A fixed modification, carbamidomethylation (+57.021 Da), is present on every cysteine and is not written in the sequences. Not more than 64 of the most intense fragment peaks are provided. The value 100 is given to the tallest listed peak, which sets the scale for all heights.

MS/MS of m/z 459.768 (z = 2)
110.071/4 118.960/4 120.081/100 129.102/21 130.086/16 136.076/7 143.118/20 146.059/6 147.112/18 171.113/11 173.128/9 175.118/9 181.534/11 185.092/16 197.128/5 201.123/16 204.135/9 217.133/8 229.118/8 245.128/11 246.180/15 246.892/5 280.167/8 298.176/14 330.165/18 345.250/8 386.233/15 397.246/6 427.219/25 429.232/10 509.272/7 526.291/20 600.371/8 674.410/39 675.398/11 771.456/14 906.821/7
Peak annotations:
* 147.112 = y1 +K
* 246.180 = y2 +V
* 345.250 = y3 +V
* 674.410 = y6 +SIE
* 771.456 = y7 +P
* 386.233 = y7^2+
* 245.128 = b2 +FP
* 129.102 = y1-H2O
* 130.086 = y1-NH3
* 217.133 = a2
* 173.128 = int(SI-CO)
* 185.092 = int(PS)
* 201.123 = int(SI)
* 229.118 = int(EV)
* 280.167 = int(PSI-H2O)
* 298.176 = int(PSI)
* 330.165 = int(SIE)
* 427.219 = int(PSIE)
* 429.232 = int(SIEV)
* 120.081 = immonium F
Peptide call: FPSIEVVK
Est. probability: 98%
Formula: C44H71N9O12
Share of listed intensity explained: 72%
Protein match: TRAF-interacting protein with FHA domain-containing protein A (Tifa, Q793I8)
Protein positions: 41-48
Protein's organism: Mus musculus

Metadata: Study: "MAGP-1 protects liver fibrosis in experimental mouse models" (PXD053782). The specimen is from Mus musculus. Experimental condition: material: liver extracellular matrix scaffold; genotype: wild type (Mfap2+/+ littermate); treatment: carbon tetrachloride (CCl4) injection; time: 8 weeks of CCl4; extract: decellularized insoluble matrix, in-solution digest. Proteins were digested with trypsin. MS2 spectra: HCD, acquired on LTQ Orbitrap Elite.